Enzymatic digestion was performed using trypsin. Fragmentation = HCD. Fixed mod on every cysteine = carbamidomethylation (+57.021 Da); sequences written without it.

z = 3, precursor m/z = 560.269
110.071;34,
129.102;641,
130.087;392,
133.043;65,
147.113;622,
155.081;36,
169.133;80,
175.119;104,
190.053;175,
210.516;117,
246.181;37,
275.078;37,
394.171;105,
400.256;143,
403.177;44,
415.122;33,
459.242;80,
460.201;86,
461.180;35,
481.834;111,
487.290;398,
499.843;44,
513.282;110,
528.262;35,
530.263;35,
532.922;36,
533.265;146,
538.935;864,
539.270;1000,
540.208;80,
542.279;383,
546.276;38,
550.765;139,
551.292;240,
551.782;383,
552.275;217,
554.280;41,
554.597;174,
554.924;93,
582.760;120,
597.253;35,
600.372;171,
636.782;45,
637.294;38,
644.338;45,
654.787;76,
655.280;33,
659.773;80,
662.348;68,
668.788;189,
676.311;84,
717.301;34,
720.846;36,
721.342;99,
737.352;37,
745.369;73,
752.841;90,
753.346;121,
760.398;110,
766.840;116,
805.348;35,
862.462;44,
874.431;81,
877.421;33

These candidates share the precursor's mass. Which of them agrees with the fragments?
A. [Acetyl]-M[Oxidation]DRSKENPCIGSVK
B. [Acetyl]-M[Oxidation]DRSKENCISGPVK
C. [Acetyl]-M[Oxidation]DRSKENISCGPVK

The answer is [Acetyl]-M[Oxidation]DRSKENCISGPVK, option B.

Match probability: 99%
Ion assignments:
539.270 → prec-CH4SO 3+ isotope
538.935 → prec-CH4SO 3+
129.102 → y1-H2O
147.113 → y1
487.290 → y5
130.087 → y1-NH3
668.788 → b11 2+
190.053 → b1
554.597 → prec-NH3 3+
600.372 → y6
400.256 → y4
766.840 → b13 2+
760.398 → y7
394.171 → b6-H2O 2+
460.201 → b7 2+
676.311 → b5
874.431 → y8
659.773 → b11-H2O 2+
540.208 → b8 2+
745.369 → y13 2+
133.043 → imm(C(cam))
403.177 → b6 2+
246.181 → y2
805.348 → b6
461.180 → b3
717.301 → b12 2+